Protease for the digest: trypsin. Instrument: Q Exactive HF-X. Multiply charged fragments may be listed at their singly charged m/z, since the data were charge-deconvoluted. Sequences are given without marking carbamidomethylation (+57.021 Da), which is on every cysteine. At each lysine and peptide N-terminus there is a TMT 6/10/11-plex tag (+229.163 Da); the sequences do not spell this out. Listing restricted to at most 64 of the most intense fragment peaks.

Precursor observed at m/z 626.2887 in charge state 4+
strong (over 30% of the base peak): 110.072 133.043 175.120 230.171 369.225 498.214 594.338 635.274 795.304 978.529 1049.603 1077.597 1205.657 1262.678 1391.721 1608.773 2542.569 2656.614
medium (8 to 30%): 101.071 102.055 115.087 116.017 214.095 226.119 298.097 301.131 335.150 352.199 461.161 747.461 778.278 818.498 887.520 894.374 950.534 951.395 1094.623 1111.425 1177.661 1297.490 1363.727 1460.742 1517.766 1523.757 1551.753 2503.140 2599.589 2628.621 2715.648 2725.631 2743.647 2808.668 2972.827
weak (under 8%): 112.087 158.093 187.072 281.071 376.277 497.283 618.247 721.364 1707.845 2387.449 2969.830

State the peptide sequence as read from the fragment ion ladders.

The precursor's neutral mass is 2501.126 Da, given m/z 626.2887 and charge 4+.

The y series goes from the C-terminus, and its starting value is water plus a proton (19.018):
y1 175.120: +156.102 = R
y2 335.150: +160.030 = C(+57.02)
y3 498.214: +163.064 = Y
y4 635.274: +137.060 = H
y5 795.304: +160.030 = C(+57.02)
y6 894.374: +99.070 = V
y7 951.395: +57.021 = G
y8 1111.425: +160.030 = C(+57.02)
y(n) 1297.490: +186.065 = a mass that would fit W, or A + D, or E + G
Mass difference, last y ion to MH+: 1204.64 = a gap, left open

b series, reading in from the N-terminus, initial value a proton (1.007):
b2 747.461: +746.454 = a mass that would fit C(+57.02) + K(+229.16), after taking off the terminal +229.16
b3 818.498: +71.037 = A
b4 978.529: +160.031 = C(+57.02)
b5 1077.597: +99.068 = V
b6 1205.657: +128.060 = Q
b7 1262.678: +57.021 = G
b8 1391.721: +129.043 = E
b9 1551.753: +160.032 = C(+57.02)
b10 1608.773: +57.020 = G
b11 1707.845: +99.072 = V

Together the steps give <gap 746.454>ACVQGECGVCHYCR, with each open stretch written as its mass.

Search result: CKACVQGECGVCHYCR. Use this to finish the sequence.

746.454 = [+229.1629]-C[+57.0215]K[+229.1629] (calculated 746.451)
Total: 2501.126 Da calculated, 2501.126 Da from the precursor.

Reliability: 0.99
Matched peaks: {"imm. Q": 101.07, "imm. E": 102.06, "imm. H": 110.07, "imm. R-NH3": 112.09, "imm. C(cam)": 133.04, "y1-NH3+": 158.09, "y1+": 175.12, "internal GE": 187.07, "whole tag": 230.17, "internal CH": 298.10, "internal HY": 301.13, "y2+": 335.15, "internal CHY": 461.16, "y3+": 498.21, "y4-NH3+": 618.25, "y4+": 635.27, "b2+": 747.46, "y5-NH3+": 778.28, "y5+": 795.30, "b3+": 818.50, "y6+": 894.37, "a4+": 950.53, "y7+": 951.40, "b4+": 978.53, "a5+": 1049.60, "b5+": 1077.60, "y8+": 1111.43, "a6+": 1177.66, "b6+": 1205.66, "b7+": 1262.68, "y10+": 1297.49, "a8+": 1363.73, "b8+": 1391.72, "a9+": 1523.76, "b9+": 1551.75, "b10+": 1608.77, "b11+": 1707.85}